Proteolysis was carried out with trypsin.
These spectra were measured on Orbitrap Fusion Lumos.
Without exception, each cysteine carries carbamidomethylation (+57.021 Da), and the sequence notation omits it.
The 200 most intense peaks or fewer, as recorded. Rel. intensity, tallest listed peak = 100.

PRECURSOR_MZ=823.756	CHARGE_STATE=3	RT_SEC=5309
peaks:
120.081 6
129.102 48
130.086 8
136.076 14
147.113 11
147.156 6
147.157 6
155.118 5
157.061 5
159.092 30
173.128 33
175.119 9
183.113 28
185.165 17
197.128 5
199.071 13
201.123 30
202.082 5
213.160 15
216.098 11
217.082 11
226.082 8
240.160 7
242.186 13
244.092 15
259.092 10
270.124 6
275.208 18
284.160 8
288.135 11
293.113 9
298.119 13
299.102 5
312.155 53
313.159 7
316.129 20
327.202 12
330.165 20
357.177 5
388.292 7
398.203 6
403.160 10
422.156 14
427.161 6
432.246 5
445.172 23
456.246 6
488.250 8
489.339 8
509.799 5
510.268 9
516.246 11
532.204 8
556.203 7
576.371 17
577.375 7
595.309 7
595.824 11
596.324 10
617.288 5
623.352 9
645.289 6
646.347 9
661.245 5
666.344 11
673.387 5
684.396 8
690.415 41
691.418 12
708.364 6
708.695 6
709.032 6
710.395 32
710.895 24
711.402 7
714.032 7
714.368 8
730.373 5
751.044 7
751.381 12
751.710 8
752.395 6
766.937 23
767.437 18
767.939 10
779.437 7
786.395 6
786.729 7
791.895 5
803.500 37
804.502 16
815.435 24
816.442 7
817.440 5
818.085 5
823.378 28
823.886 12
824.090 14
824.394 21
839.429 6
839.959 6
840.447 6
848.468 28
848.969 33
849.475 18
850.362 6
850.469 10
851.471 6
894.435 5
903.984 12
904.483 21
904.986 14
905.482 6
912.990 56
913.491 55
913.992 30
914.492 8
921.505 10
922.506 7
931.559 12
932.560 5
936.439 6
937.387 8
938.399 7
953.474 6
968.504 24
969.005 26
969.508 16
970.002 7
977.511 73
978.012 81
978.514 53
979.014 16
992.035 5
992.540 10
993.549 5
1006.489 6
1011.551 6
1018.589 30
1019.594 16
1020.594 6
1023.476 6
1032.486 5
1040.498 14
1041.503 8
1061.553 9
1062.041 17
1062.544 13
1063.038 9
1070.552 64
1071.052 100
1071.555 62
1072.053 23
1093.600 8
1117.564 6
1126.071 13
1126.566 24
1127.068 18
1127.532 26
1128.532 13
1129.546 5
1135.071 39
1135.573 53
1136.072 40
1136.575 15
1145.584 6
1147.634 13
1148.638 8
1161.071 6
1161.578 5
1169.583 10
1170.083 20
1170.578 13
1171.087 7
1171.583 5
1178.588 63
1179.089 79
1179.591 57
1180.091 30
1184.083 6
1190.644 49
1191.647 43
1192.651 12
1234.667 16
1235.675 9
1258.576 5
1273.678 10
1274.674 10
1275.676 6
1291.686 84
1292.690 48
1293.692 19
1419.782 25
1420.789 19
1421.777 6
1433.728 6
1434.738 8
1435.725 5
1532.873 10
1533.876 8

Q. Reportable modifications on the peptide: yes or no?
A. No, none.

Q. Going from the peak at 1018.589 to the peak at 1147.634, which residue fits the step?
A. Measured gap 129.045 versus residue mass 129.043: a match to glutamate (E).

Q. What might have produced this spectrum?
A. LSEWEEYLKGSESQLNSTLKK
Certainty: 0.99
Other candidates: none

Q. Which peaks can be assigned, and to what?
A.
- 147.113: y1
- 275.208: y2
- 388.292: y3
- 489.339: y4
- 576.371: y5
- 690.415: y6
- 803.500: y7
- 931.559: y8
- 1018.589: y9
- 509.799: y9^2
- 1147.634: y10
- 1234.667: y11
- 1291.686: y12
- 646.347: y12^2
- 1419.782: y13
- 710.395: y13^2
- 1532.873: y14
- 766.937: y14^2
- 848.468: y15^2
- 912.990: y16^2
- 977.511: y17^2
- 1070.552: y18^2
- 714.032: y18^3
- 1135.071: y19^2
- 201.123: b2
- 330.165: b3
- 516.246: b4
- 645.289: b5
- 937.387: b7
- 129.102: y1-H2O
- 130.086: y1-NH3
- 673.387: y6-NH3
- 1273.678: y12-H2O
- 839.959: y15-NH3^2
- 903.984: y16-H2O^2
- 904.483: y16-NH3^2
- 968.504: y17-H2O^2
- 1061.553: y18-H2O^2
- 1062.041: y18-NH3^2
- 1126.071: y19-H2O^2
- 1126.566: y19-NH3^2
- 1169.583: y20-H2O^2
- 1170.083: y20-NH3^2
- 183.113: b2-H2O
- 312.155: b3-H2O
- 173.128: a2
- 488.250: a4
- 818.085: precursor-NH3^3
- 199.071: internal-SE-H2O
- 202.082: internal-NS
- 216.098: internal-SQ
- 217.082: internal-SE
- 242.186: internal-LK
- 259.092: internal-EE
- 288.135: internal-EW-CO
- 293.113: internal-EY
- 298.119: internal-EW-H2O
- 316.129: internal-EW
- 403.160: internal-SEW
- 422.156: internal-EEY
- 427.161: internal-EWE-H2O
- 445.172: internal-EWE
- 532.204: internal-SEWE
- 136.076: Imm-Y
- 159.092: Imm-W
- 313.159: b3-H2O isotope
- 577.375: y5 isotope
- 691.418: y6 isotope
- 710.895: y13^2 isotope
- 711.402: y13^2 2nd isotope
- 714.368: y18^3 isotope
- 767.437: y14^2 isotope
- 767.939: y14^2 2nd isotope
- 804.502: y7 isotope
- 848.969: y15^2 isotope
- 849.475: y15^2 2nd isotope
- 904.986: y16-NH3^2 isotope
- 905.482: y16-NH3^2 2nd isotope
- 913.491: y16^2 isotope
- 913.992: y16^2 2nd isotope
- 914.492: y16^2 3rd isotope
- 932.560: y8 isotope
- 938.399: b7 isotope
- 969.005: y17-H2O^2 isotope
- 969.508: y17-H2O^2 2nd isotope
- 970.002: y17-H2O^2 3rd isotope
- 978.012: y17^2 isotope
- 978.514: y17^2 2nd isotope
- 979.014: y17^2 3rd isotope
- 1019.594: y9 isotope
- 1020.594: y9 2nd isotope
- 1062.544: y18-NH3^2 isotope
- 1063.038: y18-NH3^2 2nd isotope
- 1071.052: y18^2 isotope
- 1071.555: y18^2 2nd isotope
- 1072.053: y18^2 3rd isotope
- 1127.068: y19-NH3^2 isotope
- 1135.573: y19^2 isotope
- 1136.072: y19^2 2nd isotope
- 1136.575: y19^2 3rd isotope
- 1148.638: y10 isotope
- 1170.578: y20-NH3^2 isotope
- 1171.087: y20-NH3^2 2nd isotope
- 1171.583: y20-NH3^2 3rd isotope
- 1235.675: y11 isotope
- 1274.674: y12-H2O isotope
- 1275.676: y12-H2O 2nd isotope
- 1292.690: y12 isotope
- 1293.692: y12 2nd isotope
- 1420.789: y13 isotope
- 1533.876: y14 isotope